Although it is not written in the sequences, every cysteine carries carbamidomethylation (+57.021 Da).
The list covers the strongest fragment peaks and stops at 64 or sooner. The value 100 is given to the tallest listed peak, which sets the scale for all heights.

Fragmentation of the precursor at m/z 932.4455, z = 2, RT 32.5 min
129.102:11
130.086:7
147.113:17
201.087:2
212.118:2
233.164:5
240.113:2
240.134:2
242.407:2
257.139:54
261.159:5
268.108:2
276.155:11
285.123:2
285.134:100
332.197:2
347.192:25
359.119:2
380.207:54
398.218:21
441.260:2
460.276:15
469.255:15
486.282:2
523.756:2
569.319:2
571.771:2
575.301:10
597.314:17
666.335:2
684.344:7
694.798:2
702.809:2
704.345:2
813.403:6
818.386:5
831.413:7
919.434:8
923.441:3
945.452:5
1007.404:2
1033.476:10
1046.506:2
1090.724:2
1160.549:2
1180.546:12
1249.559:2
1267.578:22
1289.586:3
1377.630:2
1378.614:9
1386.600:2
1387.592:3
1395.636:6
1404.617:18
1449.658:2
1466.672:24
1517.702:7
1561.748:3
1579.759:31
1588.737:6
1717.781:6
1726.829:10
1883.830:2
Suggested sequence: HFLAQSFNTNEDIAEK (prob. 0.99)
Elemental formula: C82H122N22O28; Monoisotopic mass: 1862.8799 Da; Precursor error: -1.8 ppm; Matched intensity: 97%; Residues whose order the peaks leave open: none
Fragment annotation: 129.102 y1-H2O | 130.086 y1-NH3 | 147.113 y1 | 201.087 int AE | 233.164 int FL-CO | 257.139 a2 | 261.159 int FL | 276.155 y2 | 285.134 b2 | 332.197 int FLA | 347.192 y3 | 359.119 int NED | 380.207 b3-H2O | 398.218 b3 | 441.260 a4 | 460.276 y4 | 469.255 b4 | 523.756 b9++ | 569.319 a5 | 571.771 b10-H2O++ | 575.301 y5 | 597.314 b5 | 666.335 b6-H2O | 684.344 b6 | 702.809 b12++ | 704.345 y6 | 813.403 b7-H2O | 818.386 y7 | 831.413 b7 | 919.434 y8 | 923.441 parent-H2O++ | 945.452 b8 | 1033.476 y9 | 1046.506 b9 | 1160.549 b10 | 1180.546 y10 | 1249.559 y11-H2O | 1267.578 y11 | 1289.586 b11 | 1377.630 y12-H2O | 1378.614 y12-NH3 | 1386.600 b12-H2O | 1387.592 b12-NH3 | 1395.636 y12 | 1404.617 b12 | 1449.658 y13-NH3 | 1466.672 y13 | 1517.702 b13 | 1561.748 y14-H2O | 1579.759 y14 | 1588.737 b14 | 1717.781 b15 | 1726.829 y15

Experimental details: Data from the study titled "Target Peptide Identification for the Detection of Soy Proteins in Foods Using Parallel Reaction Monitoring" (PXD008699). Sample source (organism): Glycine max. Sample conditions: material: seed (soy ingredient); extract: Tris-HCl urea DTT PVPP buffer, tryptic digest. Digestion: trypsin. Data were collected with HCD fragmentation on Q Exactive.